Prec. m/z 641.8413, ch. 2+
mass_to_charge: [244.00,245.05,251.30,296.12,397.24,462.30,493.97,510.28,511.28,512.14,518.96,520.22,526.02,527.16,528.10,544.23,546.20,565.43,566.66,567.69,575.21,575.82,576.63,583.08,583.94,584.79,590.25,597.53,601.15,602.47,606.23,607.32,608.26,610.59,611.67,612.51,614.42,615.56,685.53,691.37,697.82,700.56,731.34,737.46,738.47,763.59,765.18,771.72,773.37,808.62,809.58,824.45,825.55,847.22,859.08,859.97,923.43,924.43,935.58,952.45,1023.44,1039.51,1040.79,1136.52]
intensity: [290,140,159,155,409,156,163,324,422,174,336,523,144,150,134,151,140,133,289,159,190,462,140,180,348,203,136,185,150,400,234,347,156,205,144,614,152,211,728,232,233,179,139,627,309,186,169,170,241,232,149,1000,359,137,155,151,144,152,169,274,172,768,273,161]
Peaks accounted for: 244.00: b2 | 397.24: y3 | 510.28: y4 | 520.22: y9++ | 546.20: b5 | 607.32: y5-NH3 | 608.26: y5-NH3 isotope | 737.46: y6 | 738.47: y6 isotope | 773.37: b7 | 824.45: y7 | 825.55: y7 isotope | 952.45: y8 | 1023.44: b9 | 1039.51: y9 | 1136.52: b10
Matches:
- DQSQSLNIHLK	almost certain
Mods: none
Chemical formula: C54H91N17O19
Precursor error: +0.3 ppm
Protein match: Ribonucleoside-diphosphate reductase large chain (cdc22, P36602)
Protein's organism: Schizosaccharomyces pombe
Observed mass: 1281.668 Da
Order not fixed by the main ion series: D1-Q2, L6-N7

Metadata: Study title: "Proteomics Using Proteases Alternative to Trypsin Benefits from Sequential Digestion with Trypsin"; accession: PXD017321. The sample originates from Schizosaccharomyces pombe OY26. Experimental condition: strain: oy26; material: whole cell lysate; extract: in-gel digest with AspN. Proteolysis was carried out with Asp-N. Instrument: LTQ Orbitrap Elite, CID. Fragment tolerance: 0.5 m/z.